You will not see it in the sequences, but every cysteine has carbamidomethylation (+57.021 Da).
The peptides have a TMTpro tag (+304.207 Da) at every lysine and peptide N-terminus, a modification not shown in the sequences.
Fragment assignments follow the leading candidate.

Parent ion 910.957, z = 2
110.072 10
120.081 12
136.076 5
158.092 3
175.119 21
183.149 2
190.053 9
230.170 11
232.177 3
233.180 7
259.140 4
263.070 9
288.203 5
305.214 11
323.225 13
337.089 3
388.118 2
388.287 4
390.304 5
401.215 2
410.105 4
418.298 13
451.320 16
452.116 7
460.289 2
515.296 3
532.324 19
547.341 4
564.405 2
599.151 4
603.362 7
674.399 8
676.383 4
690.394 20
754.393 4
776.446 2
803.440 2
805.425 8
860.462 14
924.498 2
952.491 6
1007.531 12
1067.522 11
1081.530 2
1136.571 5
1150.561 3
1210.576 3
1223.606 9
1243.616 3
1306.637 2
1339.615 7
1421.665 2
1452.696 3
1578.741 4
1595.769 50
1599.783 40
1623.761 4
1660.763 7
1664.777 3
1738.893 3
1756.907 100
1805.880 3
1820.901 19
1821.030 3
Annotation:
175.12  y1 +R
460.29  y4 +ALT
754.39  y6 +M[+15.9949]F
418.30  b1 +L
547.34  b2 +E
676.38  b3 +E
805.43  b4 +E
952.49  b5 +F
1067.52  b6 +D
158.09  y1-NH3
259.14  y2-NH3
690.39  y6-CH4SO
1081.53  y9-CH4SO
1210.58  y10-CH4SO
1339.62  y11-CH4SO
1150.56  b7-CH4SO
390.30  a1
924.50  a5
1820.90  prec
120.08  immonium F
305.21  cleaved tag
Best match: LEEEFDM[+15.9949]FALTR
How sure: 0.99
PTMs: oxidation on M7
Taxon: Python bivittatus
Observed mass: 1819.899 Da

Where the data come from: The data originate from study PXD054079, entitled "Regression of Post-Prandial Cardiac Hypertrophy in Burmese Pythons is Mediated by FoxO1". The analysed material came from Python bivittatus. The protease here was trypsin. Acquisition instrument: Q Exactive HF-X. Processing: isotope clusters collapsed and converted to charge 1; other peaks left as measured.